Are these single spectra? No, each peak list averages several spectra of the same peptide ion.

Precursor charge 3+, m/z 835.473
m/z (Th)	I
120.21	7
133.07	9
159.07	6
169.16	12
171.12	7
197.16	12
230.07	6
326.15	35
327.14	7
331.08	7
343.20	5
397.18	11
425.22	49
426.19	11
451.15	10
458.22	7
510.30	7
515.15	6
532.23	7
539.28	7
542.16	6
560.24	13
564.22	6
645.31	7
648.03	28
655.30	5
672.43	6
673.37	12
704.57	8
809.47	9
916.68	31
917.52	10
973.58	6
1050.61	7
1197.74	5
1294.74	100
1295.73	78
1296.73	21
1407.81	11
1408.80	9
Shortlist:
- LGC[+57.0215]TGAIPVEVIPFGALHTLGLIR (90%)
Formula: C115H190N30O30S; Calculated mass: 2503.3985 Da; Share of listed intensity explained: 60%; Bonds covered: 11 of 23; Order not fixed by the main ion series: L1-G2, T4-A6, P8-V11, G15-L17, T19-L20, G21-R24
Explained peaks:
mz,ion
120.21,Imm-F
171.12,b2
331.08,b3
458.22,y4
532.23,a6
542.16,b6-H2O
560.24,b6
648.03,y12(2+)
672.43,y6
673.37,b7
704.57,y13(2+)
809.47,y7
916.68,y17(2+)
973.58,y18(2+)
1050.61,y10
1197.74,y11
1294.74,y12
1295.73,y12 isotope
1407.81,y13
1408.80,y13 isotope

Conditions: Source species: Zea mays. These are HCD spectra. Fragment m/z values are accurate only to about 0.5.